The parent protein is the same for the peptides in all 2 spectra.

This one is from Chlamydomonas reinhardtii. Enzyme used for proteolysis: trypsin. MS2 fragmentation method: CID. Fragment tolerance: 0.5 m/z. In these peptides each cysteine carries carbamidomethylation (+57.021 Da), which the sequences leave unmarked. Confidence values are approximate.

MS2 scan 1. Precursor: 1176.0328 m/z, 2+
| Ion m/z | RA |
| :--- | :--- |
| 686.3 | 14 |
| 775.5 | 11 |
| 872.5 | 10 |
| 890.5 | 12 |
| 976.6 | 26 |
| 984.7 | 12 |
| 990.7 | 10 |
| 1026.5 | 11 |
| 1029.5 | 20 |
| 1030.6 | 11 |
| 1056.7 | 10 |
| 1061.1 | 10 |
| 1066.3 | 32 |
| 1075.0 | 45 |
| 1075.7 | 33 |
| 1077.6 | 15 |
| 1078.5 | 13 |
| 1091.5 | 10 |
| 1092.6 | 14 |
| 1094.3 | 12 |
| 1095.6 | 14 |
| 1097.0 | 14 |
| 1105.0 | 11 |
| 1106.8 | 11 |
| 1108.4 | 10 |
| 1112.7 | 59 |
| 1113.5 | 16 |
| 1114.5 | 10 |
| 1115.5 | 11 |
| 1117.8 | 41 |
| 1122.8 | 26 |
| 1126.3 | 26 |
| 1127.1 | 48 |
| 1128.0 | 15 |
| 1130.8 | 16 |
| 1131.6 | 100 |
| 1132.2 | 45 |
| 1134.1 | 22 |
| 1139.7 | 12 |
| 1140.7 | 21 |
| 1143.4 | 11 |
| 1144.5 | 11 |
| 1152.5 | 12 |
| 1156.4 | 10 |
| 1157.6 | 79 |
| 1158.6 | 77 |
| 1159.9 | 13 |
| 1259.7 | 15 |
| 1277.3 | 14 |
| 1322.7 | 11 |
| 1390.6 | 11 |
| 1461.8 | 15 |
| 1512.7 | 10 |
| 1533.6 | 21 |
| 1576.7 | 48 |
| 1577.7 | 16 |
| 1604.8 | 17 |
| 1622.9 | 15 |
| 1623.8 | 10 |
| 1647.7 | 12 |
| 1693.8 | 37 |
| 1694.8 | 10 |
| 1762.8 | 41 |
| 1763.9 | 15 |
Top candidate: VAEATADAGKDTEMADADEKEIA
Confidence: 99%
Peak identities: 1131.6 b22++; 1576.7 b16; 1075.0 b21++; 1762.8 b18; 1693.8 y16; 1029.5 b11; 1604.8 y15-H2O; 1577.7 b16 isotope; 1622.9 y15; 1763.9 b18 isotope; 1259.7 b13; 686.3 y6-H2O; 1092.6 y10; 890.5 y8; 1647.7 b17; 1026.5 y20++; 1030.6 b11 isotope; 1390.6 b14; 775.5 y7; 1322.7 y12; 872.5 y8-H2O; 1694.8 y16 isotope; 1623.8 y15 isotope

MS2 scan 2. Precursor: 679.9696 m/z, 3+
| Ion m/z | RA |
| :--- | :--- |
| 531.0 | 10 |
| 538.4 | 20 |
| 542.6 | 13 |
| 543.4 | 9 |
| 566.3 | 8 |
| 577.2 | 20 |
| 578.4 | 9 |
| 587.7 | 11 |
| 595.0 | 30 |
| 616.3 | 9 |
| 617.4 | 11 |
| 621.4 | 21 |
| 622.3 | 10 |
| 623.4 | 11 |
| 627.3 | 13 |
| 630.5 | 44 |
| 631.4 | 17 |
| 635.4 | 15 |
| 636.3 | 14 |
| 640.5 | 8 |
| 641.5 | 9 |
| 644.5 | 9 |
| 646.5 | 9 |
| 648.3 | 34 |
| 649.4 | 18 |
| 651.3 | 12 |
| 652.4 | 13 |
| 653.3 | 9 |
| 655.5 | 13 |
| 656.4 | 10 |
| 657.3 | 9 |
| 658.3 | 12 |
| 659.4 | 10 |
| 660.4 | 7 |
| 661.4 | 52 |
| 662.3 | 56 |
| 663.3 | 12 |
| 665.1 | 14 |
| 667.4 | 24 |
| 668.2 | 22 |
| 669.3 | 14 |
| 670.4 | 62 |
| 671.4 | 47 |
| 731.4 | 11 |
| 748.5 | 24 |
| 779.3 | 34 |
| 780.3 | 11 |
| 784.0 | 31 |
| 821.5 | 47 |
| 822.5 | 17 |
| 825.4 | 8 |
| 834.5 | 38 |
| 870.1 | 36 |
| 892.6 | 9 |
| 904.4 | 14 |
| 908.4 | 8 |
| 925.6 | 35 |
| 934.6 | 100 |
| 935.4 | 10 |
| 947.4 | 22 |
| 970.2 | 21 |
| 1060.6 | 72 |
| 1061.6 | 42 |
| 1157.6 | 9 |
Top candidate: VAEATADAGKDTEMADADEK
Confidence: 99%
Peak identities: 934.6 y18++; 630.5 b13++; 834.5 y16++; 870.1 y17++; 648.3 y6; 779.3 y7; 784.0 y15++; 748.5 y14++; 970.2 y19++; 577.2 y5; 649.4 y6 isotope; 655.5 y12++; 658.3 b7; 731.4 b15++; 780.3 y7 isotope; 578.4 y5 isotope; 825.4 y16-H2O++; 640.5 b7-H2O; 908.4 y8

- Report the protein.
  DEK-C domain-containing protein (CHLRE_12g513150v5, A8JH97).

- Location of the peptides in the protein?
  VAEATADAGKDTEMADADEK (462-481), VAEATADAGKDTEMADADEKEIA (462-484).

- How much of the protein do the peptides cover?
  Coverage by residue: 23 of 484 (5%).